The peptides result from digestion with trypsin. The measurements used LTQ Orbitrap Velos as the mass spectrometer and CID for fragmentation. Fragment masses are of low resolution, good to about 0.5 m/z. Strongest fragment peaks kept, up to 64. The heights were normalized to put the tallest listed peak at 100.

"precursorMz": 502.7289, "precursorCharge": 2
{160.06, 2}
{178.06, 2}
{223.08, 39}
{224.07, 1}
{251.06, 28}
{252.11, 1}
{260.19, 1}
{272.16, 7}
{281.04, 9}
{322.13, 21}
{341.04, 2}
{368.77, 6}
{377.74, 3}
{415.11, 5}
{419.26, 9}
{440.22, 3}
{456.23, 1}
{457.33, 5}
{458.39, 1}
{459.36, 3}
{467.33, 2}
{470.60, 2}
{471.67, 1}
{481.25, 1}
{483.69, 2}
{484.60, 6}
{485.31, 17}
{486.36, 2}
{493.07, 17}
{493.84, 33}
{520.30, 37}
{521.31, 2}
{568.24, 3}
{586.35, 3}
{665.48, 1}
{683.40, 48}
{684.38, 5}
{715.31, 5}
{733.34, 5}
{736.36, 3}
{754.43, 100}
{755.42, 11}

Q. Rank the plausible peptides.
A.
1. SYAYTM(ox)PR (secure, 99%)

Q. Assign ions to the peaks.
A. 223.08 a_2 | 251.06 b_2 | 272.16 y_2 | 322.13 b_3 | 368.77 y_6-H2O++ | 377.74 y_6++ | 419.26 y_3 | 457.33 a_4 | 459.36 y_7++ | 485.31 b_4 | 486.36 b_4 iso1 | 493.84 precursor-H2O++ | 520.30 y_4 | 521.31 y_4 iso1 | 568.24 b_5-H2O | 586.35 b_5 | 683.40 y_5 | 684.38 y_5 iso1 | 715.31 b_6-H2O | 733.34 b_6 | 736.36 y_6-H2O | 754.43 y_6 | 755.42 y_6 iso1

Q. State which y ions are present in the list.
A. y2, y3, y4, y5, y6 and y7.